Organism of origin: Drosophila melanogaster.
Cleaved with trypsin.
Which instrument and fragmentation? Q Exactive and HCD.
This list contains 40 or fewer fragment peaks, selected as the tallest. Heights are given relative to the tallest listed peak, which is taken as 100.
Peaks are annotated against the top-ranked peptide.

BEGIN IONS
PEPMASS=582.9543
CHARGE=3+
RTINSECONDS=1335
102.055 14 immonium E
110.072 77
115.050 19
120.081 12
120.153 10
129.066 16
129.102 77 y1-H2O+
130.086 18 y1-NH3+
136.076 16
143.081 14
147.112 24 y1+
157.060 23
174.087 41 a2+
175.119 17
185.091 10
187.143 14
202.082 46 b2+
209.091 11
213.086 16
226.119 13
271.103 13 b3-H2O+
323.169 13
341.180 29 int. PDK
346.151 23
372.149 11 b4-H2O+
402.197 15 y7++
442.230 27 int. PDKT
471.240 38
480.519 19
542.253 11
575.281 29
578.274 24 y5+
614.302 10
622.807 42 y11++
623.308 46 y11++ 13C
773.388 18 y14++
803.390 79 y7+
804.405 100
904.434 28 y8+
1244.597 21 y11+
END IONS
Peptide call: NSSTLPDKTPQSSQEK
Reliability: 90%
Runners-up: none in contention
Modified residues: none
Molecular formula: C71H119N21O30
Calculated mass: 1745.8432 Da
Matched intensity: 53%
Cleavages seen: 6 of 15
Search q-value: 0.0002